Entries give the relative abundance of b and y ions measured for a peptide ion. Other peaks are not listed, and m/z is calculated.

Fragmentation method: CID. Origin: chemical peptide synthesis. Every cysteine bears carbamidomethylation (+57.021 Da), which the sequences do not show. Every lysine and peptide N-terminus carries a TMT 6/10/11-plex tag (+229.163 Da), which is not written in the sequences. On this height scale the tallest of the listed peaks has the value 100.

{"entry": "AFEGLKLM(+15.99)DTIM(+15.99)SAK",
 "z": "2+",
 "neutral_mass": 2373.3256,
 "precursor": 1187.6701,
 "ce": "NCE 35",
 "mass_to_charge": [376.2757,447.3128,448.2757,534.3448,577.3184,634.3398,635.8328,681.3802,740.4177,747.4238,790.9415,794.4644,814.4618,847.4836,895.5120,899.5146,964.0359,964.5173,1000.0359,1010.5389,1037.5701,1104.6818,1157.5743,1217.7659,1270.6584,1364.8013,1479.8281,1580.8759,1627.9164,1693.9600,1798.0219,1840.9954,1928.0273,1999.0645],
 "intensity": [31,13,10,23,28,13,5,10,8,18,3,5,8,8,100,23,5,3,10,15,18,64,69,44,13,13,90,5,8,13,13,3,5,10],
 "ion": ["y1","y2","b2","y3","b3","b4","y9^2+","y4","b9^2+","b5","b10^2+","y5","y10^2+","b11^2+","y6","y12^2+","y13^2+","b13^2+","b14^2+","y7","y14^2+","b6","y8","b7","y9","b8","b9","b10","y10","b11","y12","b12","b13","b14"]}

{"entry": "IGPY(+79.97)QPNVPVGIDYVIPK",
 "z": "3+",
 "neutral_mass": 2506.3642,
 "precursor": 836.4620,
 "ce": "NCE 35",
 "mass_to_charge": [343.2543,376.2757,473.3285,482.2893,538.8313,567.3420,586.4125,616.8762,665.4026,685.4810,714.9368,740.3582,771.9583,820.4847,848.5443,868.4167,884.5140,963.5712,965.4695,1054.5552,1076.6553,1079.5125,1133.6768,1178.5808,1329.7980,1374.7020,1544.8075],
 "intensity": [2,11,99,7,1,2,36,3,34,16,4,2,3,6,6,13,1,13,2,2,1,4,4,100,6,9,3],
 "ion": ["b1","y1","y2","y6^2+","y7^2+","y8^2+","y3","y9^2+","y10^2+","y4","y11^2+","b4","y12^2+","y13^2+","y5","b5","y14^2+","y6","b6","y16^2+","y7","b7","y8","b8","y10","b10","b12"]}

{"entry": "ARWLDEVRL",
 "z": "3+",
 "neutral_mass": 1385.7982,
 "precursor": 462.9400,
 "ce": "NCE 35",
 "mass_to_charge": [229.1579,387.2714,436.2530,500.7743,516.3140,550.3085,631.3409],
 "intensity": [9,41,95,100,27,14,18],
 "ion": ["b2^2+","y3","b5^2+","b6^2+","y4","b7^2+","y5"]}